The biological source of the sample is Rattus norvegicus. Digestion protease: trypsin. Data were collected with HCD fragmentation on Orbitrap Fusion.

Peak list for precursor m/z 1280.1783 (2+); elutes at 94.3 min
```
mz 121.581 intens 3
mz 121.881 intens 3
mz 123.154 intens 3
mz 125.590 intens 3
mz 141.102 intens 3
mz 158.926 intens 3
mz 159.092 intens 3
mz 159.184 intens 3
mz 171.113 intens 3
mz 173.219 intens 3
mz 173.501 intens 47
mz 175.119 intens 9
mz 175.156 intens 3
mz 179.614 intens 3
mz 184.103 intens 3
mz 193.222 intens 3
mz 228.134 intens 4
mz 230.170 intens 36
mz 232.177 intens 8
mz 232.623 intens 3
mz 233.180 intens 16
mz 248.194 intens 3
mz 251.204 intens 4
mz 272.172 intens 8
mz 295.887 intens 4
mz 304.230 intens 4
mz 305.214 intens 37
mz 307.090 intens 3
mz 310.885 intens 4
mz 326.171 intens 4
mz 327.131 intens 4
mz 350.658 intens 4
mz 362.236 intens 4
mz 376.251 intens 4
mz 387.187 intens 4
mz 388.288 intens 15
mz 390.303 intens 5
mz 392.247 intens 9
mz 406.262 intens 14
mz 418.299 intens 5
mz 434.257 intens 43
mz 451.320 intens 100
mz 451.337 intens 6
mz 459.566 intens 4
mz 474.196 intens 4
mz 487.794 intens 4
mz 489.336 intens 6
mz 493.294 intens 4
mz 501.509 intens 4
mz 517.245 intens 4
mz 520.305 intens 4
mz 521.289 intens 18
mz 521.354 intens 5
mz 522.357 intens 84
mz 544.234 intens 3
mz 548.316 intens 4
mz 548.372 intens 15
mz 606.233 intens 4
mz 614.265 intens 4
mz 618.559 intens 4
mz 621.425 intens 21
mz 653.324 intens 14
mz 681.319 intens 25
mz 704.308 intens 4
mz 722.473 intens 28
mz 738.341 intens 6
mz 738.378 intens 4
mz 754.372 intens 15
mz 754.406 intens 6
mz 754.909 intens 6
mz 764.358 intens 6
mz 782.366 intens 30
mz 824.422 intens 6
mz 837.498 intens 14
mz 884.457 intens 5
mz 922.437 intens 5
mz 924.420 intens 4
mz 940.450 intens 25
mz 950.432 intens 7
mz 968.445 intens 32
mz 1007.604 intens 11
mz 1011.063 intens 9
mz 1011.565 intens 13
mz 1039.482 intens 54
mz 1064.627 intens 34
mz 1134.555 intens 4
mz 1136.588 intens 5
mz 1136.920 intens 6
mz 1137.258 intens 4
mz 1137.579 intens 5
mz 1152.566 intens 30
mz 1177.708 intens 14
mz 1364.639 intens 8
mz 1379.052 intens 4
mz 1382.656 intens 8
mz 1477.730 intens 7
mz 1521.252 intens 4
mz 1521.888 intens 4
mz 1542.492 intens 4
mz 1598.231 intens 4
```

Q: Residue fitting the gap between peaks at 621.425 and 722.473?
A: A residue mass of 101.048, that of threonine (T), matches the observed gap of 101.048.

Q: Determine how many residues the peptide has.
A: It contains 18 residues.

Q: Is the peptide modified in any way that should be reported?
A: Reportable modification: yes; a TMTpro tag on the N-terminus, carbamidomethylation on C3 and a TMTpro tag on K18.

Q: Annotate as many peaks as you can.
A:
159.092	imm. W
171.113	LG internal
228.134	LGG internal
305.214	whole tag
387.187	GLDT internal
406.262	a1
434.257	b1
451.320	y1
493.294	a2
521.289	b2
522.357	y2
621.425	y3
653.324	a3
681.319	b3
722.473	y4
754.372	a4
764.358	b4-18
782.366	b4
837.498	y5
940.450	a5
950.432	b5-18
968.445	b5
1007.604	y7
1039.482	b6
1064.627	y8
1134.555	b7-18
1152.566	b7
1177.708	y9
1364.639	b9-18
1382.656	b9
1477.730	b10-18

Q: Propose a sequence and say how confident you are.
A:
* (tmtpro)-ESC(cam)TWALETLGGLDTVAK(tmtpro) (prob. 0.99)